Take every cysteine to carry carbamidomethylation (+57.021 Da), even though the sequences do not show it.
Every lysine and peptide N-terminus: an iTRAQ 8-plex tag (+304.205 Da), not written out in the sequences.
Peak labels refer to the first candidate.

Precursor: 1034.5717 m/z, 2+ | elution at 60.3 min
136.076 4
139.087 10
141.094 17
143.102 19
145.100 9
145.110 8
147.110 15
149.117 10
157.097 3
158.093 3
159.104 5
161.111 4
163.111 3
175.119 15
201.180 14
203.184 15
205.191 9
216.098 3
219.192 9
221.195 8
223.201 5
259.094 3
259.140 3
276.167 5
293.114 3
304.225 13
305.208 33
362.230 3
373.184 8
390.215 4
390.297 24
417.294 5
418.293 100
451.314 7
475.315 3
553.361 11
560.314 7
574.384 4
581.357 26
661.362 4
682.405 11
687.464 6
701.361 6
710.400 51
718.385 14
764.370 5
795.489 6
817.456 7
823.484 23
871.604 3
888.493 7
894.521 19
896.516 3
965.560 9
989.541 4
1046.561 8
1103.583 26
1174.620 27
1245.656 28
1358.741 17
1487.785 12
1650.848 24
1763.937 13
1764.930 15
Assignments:
175.119: y1
276.167: y2
390.215: y3
560.314: y5
661.362: y6
718.385: y7
817.456: y8
888.493: y9
989.541: y10
1046.561: y11
1103.583: y12
1174.620: y13
1245.656: y14
1358.741: y15
1487.785: y16
1650.848: y17
418.293: b1
581.357: b2
710.400: b3
823.484: b4
894.521: b5
965.560: b6
158.093: y1-NH3
259.140: y2-NH3
373.184: y3-NH3
701.361: y7-NH3
553.361: a2
682.405: a3
795.489: a4
157.097: int VG
216.098: int NT
293.114: int YE
136.076: imm Y
Putative peptide: IYELAAGGTAVGTGLNTR - very high
Mods: only the fixed ones
Molecular formula: C83[13C]7H150N25[15N]O29
Calculated monoisotopic mass: 2067.1267 Da
Precursor mass error: +1.0 ppm
Explained intensity: 62%
Precursor neutral mass: 2067.129 Da
Residues whose order the peaks leave open: G14-L15

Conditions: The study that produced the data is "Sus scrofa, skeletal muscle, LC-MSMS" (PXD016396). Origin (species): Sus scrofa domesticus. Experimental condition: run type: fraction series; strain: Duroc x Landrace x Large White crossbred; material: longissimus dorsi skeletal muscle; multiplexed diets: control (1.31% lysine), lysine deficiency (0.83% lysine), lysine rescue, pooled reference; fraction: 10. The proteins had been digested by trypsin. Acquisition details: instrument Orbitrap Fusion, fragmentation HCD.